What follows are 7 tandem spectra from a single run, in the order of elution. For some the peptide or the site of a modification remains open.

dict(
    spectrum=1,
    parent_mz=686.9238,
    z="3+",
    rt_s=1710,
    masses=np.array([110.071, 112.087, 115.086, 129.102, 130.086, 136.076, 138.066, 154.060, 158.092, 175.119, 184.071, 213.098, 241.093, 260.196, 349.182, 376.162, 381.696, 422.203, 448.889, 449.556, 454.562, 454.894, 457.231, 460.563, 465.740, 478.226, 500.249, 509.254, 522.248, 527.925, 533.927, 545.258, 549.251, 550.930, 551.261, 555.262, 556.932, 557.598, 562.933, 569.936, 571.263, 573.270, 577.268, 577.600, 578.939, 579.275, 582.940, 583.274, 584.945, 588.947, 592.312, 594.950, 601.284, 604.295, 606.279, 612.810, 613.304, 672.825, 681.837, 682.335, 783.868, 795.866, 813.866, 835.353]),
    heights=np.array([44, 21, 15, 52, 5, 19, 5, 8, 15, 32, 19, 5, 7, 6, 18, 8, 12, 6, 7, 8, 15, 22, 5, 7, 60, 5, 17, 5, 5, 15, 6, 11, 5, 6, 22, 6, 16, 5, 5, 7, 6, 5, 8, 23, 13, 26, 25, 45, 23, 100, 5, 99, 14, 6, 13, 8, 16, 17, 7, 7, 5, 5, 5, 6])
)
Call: GGS(ph)GYHS(ph)RS(ph)PARQESSR
ID confidence: low, 45%
Next best: GGS(ph)GY(ph)HSRS(ph)PARQESSR (very low, 30%); GGSGY(ph)HS(ph)RS(ph)PARQESSR (very low, 15%)
Peaks accounted for (first sequence): {"110.07": "imm. H", "112.09": "imm. R-NH3", "136.08": "imm. Y", "158.09": "y1-NH3+", "175.12": "y1+", "184.07": "b3-H3PO4+", "241.09": "b4-H3PO4+", "349.18": "y3+", "381.70": "y6++", "457.23": "y8-NH3++", "465.74": "y8++", "478.23": "y4+", "500.25": "y9-H3PO4++", "606.28": "y5+"}

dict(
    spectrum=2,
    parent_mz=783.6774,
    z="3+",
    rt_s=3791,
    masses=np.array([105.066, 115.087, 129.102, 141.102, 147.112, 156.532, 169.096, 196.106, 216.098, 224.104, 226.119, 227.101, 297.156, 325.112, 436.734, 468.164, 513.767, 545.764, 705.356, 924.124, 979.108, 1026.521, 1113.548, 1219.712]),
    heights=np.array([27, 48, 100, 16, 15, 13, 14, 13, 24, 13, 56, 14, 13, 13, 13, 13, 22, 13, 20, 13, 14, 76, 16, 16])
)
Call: SQGS(ph)PEDSAPQASPGPSKQQER picked at isotope +1
ID confidence: low, 45%
Next best: SQGSPEDS(ph)APQASPGPSKQQER picked at isotope +1 (very low, 10%)
Peaks accounted for (first sequence): {"216.10": "b2+", "297.16": "internal-APQ", "436.73": "y7++", "513.77": "y9++", "705.36": "y13++", "1026.52": "y9+", "1113.55": "y10+"}

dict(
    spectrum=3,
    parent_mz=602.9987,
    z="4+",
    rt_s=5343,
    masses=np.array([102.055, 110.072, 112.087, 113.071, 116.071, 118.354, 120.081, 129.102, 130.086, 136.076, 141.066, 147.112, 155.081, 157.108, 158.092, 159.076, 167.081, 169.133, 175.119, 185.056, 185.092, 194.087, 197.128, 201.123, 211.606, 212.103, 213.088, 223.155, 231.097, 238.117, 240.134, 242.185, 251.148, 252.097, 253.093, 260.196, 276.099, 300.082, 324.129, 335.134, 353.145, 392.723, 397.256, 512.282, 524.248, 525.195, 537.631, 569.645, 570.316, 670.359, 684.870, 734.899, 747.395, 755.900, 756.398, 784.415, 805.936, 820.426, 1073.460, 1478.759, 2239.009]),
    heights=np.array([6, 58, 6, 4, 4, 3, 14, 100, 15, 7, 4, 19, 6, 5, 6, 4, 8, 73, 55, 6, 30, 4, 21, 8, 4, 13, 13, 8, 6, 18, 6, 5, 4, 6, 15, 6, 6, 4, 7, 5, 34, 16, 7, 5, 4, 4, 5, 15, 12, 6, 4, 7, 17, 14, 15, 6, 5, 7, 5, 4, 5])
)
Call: DPGT(ph)PNDDSDIKEC(cam)NSADHIK picked at isotope +1
ID confidence: medium, 70%
Next best: DPGTPNDDS(ph)DIKEC(cam)NSADHIK picked at isotope +1 (very low, 15%)
Peaks accounted for (first sequence): {"102.06": "imm. E", "110.07": "imm. H", "129.10": "y1-H2O+", "130.09": "y1-NH3+", "147.11": "y1+", "185.09": "a2+", "213.09": "b2+", "242.19": "y2-H2O+", "252.10": "b3-H2O+", "260.20": "y2+", "324.13": "internal-ADH", "353.15": "b4-H3PO4+", "397.26": "y3+", "512.28": "y4+", "1073.46": "y9+"}

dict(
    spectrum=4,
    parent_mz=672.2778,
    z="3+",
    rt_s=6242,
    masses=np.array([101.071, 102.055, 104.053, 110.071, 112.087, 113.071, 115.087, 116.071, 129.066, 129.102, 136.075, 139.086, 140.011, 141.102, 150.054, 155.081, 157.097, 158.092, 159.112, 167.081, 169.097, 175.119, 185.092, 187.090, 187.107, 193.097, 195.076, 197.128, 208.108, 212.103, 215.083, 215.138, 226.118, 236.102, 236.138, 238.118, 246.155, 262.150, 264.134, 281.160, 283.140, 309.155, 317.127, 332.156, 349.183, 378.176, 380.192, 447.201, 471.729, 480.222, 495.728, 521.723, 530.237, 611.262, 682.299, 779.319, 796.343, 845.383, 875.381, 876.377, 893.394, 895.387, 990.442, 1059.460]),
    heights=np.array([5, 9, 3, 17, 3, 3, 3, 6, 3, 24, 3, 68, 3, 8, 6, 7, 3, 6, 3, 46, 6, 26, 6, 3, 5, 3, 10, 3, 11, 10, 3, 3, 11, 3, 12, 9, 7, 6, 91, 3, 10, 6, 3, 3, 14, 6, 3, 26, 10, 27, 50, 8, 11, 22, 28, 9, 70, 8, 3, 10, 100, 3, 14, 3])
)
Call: not identified

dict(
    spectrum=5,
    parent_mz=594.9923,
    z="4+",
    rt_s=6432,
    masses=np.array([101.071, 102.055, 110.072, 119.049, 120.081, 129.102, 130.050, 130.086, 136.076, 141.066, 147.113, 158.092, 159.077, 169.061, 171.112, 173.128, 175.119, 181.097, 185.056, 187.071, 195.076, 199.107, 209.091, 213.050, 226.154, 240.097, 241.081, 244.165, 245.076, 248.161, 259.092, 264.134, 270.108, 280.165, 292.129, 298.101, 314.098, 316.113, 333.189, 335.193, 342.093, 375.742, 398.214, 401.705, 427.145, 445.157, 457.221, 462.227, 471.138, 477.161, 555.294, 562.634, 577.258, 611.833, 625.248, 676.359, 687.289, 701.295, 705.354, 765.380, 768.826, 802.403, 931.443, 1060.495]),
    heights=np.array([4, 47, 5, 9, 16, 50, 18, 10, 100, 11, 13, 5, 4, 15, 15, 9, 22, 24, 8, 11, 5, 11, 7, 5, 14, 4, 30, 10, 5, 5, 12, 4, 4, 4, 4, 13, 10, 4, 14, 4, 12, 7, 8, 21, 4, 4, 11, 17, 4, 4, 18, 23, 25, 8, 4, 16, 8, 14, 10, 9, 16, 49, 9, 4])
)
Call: EGEEPTVYS(ph)DEEEPKDESAR picked at isotope +1
ID confidence: high, 98%
PTMs: phosphorylation on S9
Peaks accounted for: {"102.06": "a1+", "136.08": "imm. Y", "158.09": "y1-NH3+", "159.08": "a2+", "169.06": "b2-H2O+", "171.11": "internal-PT-CO", "175.12": "y1+", "181.10": "internal-PT-H2O", "187.07": "b2+", "199.11": "internal-PT", "226.15": "internal-PK", "241.08": "internal-EE-H2O", "245.08": "internal-DE", "259.09": "internal-EE", "298.10": "b3-H2O+", "316.11": "b3+", "333.19": "y3+", "401.71": "y7++", "427.15": "b4-H2O+", "445.16": "b4+", "457.22": "y8-H2O++", "462.23": "y4+", "577.26": "y5+", "625.25": "b6-H2O+", "687.29": "y12-H3PO4++", "705.35": "y6+", "768.83": "y13-H3PO4++", "802.40": "y7+", "931.44": "y8+", "1060.50": "y9+"}

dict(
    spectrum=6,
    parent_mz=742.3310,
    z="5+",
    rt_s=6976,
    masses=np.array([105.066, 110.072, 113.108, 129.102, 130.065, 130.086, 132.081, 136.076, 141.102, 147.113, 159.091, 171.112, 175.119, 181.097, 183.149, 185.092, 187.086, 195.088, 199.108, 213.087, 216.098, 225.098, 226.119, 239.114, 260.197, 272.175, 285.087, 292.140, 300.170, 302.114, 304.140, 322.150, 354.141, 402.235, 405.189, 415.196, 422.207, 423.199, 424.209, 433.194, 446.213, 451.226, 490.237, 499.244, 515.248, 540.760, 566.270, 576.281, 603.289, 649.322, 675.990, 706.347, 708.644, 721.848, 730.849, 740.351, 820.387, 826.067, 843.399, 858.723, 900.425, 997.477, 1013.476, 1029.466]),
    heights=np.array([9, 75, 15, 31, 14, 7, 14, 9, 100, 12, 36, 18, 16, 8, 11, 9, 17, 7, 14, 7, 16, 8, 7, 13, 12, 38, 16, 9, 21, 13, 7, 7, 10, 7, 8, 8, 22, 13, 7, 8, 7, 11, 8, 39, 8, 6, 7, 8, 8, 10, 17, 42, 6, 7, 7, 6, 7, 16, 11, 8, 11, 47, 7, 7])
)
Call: IWDPTPSHT(ph)PAGAATPGRGDTPGHAT(ph)PGHGGATSSAR picked at isotope +1
ID confidence: very low, 25%
Next best: IWDPT(ph)PSHTPAGAATPGRGDTPGHAT(ph)PGHGGATSSAR picked at isotope +1 (very low, 20%); IWDPTPSHTPAGAAT(ph)PGRGDTPGHAT(ph)PGHGGATSSAR picked at isotope +1 (very low, 15%); IWDPTPS(ph)HTPAGAATPGRGDTPGHAT(ph)PGHGGATSSAR picked at isotope +1 (very low, 10%)
Peaks accounted for (first sequence): {"110.07": "imm. H", "159.09": "imm. W", "171.11": "internal-PT-CO", "175.12": "y1+", "181.10": "internal-PT-H2O", "185.09": "internal-PS", "195.09": "internal-GH", "199.11": "internal-PT", "213.09": "internal-DP", "225.10": "internal-SH", "226.12": "internal-PAG", "272.18": "a2+", "292.14": "internal-PGH", "300.17": "b2+", "302.11": "internal-WD", "304.14": "internal-PSH-H2O", "322.15": "internal-PSH", "415.20": "b3+", "422.21": "y9++", "423.20": "internal-TPSH", "490.24": "y11-H2O++", "499.24": "y11++", "540.76": "y12-H3PO4++", "576.28": "y13-H3PO4++", "649.32": "y7+", "706.35": "y8+", "708.64": "y22+++", "721.85": "y16-H3PO4++", "820.39": "b17-H3PO4++", "843.40": "y9+", "900.43": "y10+", "997.48": "y11+", "1013.48": "y22-H3PO4++"}

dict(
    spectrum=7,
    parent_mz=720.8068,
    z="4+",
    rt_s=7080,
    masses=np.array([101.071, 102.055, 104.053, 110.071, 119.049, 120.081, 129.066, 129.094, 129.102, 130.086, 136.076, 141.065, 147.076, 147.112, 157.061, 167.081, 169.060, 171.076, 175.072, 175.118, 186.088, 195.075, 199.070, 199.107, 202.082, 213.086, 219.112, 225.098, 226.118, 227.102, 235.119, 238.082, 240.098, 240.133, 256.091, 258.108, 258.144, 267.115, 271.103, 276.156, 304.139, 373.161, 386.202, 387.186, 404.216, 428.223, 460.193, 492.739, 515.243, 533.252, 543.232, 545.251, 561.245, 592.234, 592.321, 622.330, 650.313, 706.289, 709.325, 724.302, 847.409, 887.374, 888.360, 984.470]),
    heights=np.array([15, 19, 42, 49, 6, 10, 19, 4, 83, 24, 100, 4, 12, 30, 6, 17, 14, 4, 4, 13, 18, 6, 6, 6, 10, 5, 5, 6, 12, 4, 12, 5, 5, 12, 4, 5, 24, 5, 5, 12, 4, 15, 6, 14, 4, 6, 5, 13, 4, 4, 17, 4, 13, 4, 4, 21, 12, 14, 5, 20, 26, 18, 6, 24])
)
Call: SS(ph)PHSTYYMGQSSSGGSIHSNLEQEK picked at isotope +2
ID confidence: very low, 20%
Next best: SSPHS(ph)TYYMGQSSSGGSIHSNLEQEK picked at isotope +2 (very low, 15%); SSPHST(ph)YYMGQSSSGGSIHSNLEQEK picked at isotope +2 (very low, 10%); SSPHSTYYMGQSS(ph)SGGSIHSNLEQEK picked at isotope +2 (very low, 10%)
Peaks accounted for (first sequence): {"101.07": "imm. Q", "102.06": "imm. E", "104.05": "imm. M", "110.07": "imm. H", "129.10": "y1-H2O+", "130.09": "y1-NH3+", "136.08": "imm. Y", "147.08": "internal-SS-CO", "147.11": "y1+", "157.06": "b2-H3PO4+", "175.07": "internal-SS", "186.09": "internal-GQ", "202.08": "internal-SN", "225.10": "internal-HS", "235.12": "internal-PH", "240.10": "internal-EQ-H2O", "258.11": "internal-EQ", "258.14": "y2-H2O+", "276.16": "y2+", "386.20": "y3-H2O+", "387.19": "y3-NH3+", "404.22": "y3+", "492.74": "y8++", "515.24": "y4-H2O+", "533.25": "y4+", "847.41": "y7+", "984.47": "y8+"}

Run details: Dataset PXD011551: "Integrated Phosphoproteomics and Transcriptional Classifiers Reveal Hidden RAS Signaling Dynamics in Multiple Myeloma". The sample analysed here came from Homo sapiens. Recorded for this sample: health: multiple myeloma; strain: MM.1S; extract: phosphopeptide enrichment (Fe3+-IMAC). The protein sample was treated with trypsin for digestion. MS2 spectra: HCD, acquired on Q Exactive Plus.